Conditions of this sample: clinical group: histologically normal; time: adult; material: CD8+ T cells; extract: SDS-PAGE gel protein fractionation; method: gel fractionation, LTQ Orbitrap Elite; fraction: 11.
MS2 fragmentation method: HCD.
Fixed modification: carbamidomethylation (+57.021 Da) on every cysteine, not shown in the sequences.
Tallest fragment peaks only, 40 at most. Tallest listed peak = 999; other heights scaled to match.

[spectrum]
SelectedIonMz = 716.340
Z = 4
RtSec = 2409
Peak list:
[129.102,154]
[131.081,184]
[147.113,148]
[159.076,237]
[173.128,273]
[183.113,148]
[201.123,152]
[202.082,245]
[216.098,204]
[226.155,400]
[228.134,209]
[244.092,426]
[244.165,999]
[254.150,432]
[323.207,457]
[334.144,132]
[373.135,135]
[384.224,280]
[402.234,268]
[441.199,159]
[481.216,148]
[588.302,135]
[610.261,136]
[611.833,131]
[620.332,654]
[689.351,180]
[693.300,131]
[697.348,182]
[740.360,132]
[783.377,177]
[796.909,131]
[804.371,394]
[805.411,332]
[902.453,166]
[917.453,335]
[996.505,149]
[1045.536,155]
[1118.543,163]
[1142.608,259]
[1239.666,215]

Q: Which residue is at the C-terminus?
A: Residue: lysine (K).

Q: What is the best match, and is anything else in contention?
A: ASLNEEEGTQGHPDGTPPKLDTAN(deam)GTPK
How sure: 0.99

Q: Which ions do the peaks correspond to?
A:
147.11 y1
244.17 y2
402.23 y4
588.30 y6
689.35 y7
804.37 y8
917.45 y9
1045.54 y10
1142.61 y11
1239.67 y12
620.33 y12++
805.41 y16++
902.45 y18++
697.35 y21+++
740.36 y22+++
783.38 y23+++
159.08 b2
129.10 y1-H2O
226.16 y2-H2O
384.22 y4-H2O
796.91 y16-NH3++
254.15 b3-H2O
131.08 a2
173.13 int. SL-CO
183.11 int. SL-H2O
201.12 int. SL
216.10 int. NE-CO
228.13 int. LN
244.09 int. NE
323.21 int. PPK
373.14 int. NEE